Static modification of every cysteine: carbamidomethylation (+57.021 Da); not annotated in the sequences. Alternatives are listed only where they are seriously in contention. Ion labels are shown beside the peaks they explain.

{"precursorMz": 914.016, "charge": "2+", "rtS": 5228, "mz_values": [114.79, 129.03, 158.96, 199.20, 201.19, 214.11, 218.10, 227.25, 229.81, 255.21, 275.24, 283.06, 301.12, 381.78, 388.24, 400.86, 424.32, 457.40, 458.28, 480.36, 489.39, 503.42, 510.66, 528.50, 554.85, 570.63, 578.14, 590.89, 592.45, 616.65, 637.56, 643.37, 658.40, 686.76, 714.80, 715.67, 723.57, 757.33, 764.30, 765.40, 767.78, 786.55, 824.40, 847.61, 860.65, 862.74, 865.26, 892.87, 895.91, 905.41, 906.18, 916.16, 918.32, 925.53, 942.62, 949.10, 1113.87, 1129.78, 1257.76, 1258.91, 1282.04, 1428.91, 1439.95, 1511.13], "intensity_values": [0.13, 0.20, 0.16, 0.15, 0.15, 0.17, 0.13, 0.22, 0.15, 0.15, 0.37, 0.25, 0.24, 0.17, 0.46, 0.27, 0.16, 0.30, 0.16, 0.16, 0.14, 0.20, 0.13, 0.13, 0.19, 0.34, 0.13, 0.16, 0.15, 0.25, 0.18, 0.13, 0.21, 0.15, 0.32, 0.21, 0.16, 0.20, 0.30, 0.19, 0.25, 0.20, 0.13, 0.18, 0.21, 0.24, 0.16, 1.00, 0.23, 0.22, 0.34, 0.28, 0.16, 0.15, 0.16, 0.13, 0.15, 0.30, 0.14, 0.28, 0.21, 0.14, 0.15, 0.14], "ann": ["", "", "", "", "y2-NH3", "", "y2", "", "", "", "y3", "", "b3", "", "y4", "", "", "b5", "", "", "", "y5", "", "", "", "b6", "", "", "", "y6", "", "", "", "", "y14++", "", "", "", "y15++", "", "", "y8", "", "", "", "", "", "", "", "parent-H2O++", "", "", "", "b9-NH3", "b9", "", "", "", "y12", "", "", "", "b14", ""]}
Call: [Carbamyl]-GTVVGIEKDVAVIDIGAK [0.85]
Mods: carbamylation on the N-terminus
Molecular formula: C80H139N21O27
Monoisotopic mass: 1826.0149 Da
Share of listed intensity explained: 30%
From protein: 30S ribosomal protein S1 (rpsA, A0A1S1P200)
Location: 36-53
Measured neutral mass: 1826.017 Da

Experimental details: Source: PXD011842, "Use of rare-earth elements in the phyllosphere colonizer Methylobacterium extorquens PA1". Organism(s): Methylorubrum extorquens PA1. Proteins were subjected to digestion with trypsin. Tandem mass spectra were obtained on Orbitrap Fusion by means of HCD fragmentation. MS2 resolution: low (0.5 m/z tolerance).